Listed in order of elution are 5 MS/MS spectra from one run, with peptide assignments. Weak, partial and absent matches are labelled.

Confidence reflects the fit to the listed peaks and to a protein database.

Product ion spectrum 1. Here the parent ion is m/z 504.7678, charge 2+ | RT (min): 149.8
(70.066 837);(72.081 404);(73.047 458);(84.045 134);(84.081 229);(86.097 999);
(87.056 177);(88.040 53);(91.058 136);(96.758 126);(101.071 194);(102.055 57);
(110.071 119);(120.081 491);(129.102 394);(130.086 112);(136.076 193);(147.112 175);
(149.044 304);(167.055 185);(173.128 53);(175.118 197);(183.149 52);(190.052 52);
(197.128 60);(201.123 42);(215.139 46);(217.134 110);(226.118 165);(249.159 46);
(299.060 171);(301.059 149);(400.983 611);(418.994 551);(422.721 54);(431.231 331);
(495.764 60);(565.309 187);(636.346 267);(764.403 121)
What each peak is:
| m/z | ion |
|---|---|
| 70.066 | imm(P) |
| 72.081 | imm(V) |
| 84.045 | imm(Q-NH3) |
| 101.071 | imm(Q) |
| 120.081 | imm(F) |
| 175.118 | y1 |
| 217.134 | a2 |
| 422.721 | y8-NH3(2+) |
| 431.231 | y8(2+) |
| 495.764 | precursor-H2O(2+) |
| 565.309 | y5 |
| 636.346 | y6 |
| 764.403 | y7 |
Proposed peptide: FPQAGSVFR
Reliability: probable
Lower-ranked matches: none in contention
Elemental formula: C47H69N13O12; Error: +2.2 ppm; Intensity explained: 37%; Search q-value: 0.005

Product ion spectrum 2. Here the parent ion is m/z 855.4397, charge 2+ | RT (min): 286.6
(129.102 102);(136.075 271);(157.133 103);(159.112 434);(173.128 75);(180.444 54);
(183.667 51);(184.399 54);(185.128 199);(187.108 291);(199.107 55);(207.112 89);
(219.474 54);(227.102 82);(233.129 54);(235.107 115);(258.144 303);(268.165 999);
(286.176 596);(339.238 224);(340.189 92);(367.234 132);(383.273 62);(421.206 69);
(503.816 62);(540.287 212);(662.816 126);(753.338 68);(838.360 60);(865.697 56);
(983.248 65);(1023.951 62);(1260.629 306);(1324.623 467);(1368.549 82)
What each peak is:
| m/z | ion |
|---|---|
| 129.102 | y1-H2O |
| 136.075 | imm(Y) |
| 258.144 | b2 |
| 662.816 | y10(2+) |
| 1324.623 | y10 |
Proposed peptide: KEKPMEQPFEYRK
Reliability: possible
Lower-ranked matches: none in contention

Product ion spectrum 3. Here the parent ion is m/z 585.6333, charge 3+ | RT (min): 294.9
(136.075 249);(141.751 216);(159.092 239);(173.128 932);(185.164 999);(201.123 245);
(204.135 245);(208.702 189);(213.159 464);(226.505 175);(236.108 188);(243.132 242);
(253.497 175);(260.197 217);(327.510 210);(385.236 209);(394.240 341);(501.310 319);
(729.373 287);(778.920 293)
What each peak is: none made
Proposed peptide: none found

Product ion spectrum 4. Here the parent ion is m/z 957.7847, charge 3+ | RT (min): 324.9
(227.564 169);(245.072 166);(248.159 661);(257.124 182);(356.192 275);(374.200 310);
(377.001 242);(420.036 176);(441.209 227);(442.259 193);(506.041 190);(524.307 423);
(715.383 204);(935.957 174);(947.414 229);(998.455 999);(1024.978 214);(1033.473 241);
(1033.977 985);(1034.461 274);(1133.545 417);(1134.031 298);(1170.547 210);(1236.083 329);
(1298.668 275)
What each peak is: none made
Proposed peptide: none found

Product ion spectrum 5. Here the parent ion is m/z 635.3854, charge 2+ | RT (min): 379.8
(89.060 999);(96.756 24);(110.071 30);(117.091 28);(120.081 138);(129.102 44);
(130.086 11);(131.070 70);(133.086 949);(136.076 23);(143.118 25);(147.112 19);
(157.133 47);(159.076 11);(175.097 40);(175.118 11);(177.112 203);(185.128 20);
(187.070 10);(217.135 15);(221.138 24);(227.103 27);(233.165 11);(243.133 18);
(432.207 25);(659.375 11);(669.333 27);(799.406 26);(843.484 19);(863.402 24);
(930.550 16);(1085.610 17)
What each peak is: none made
Proposed peptide: unassigned

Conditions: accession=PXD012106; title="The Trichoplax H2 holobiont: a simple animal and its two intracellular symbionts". The sample is from Trichoplax sp. H2. Sample conditions: material: whole animals. Peptides were produced with trypsin as the protease. MS2 spectra: HCD, acquired on Q Exactive.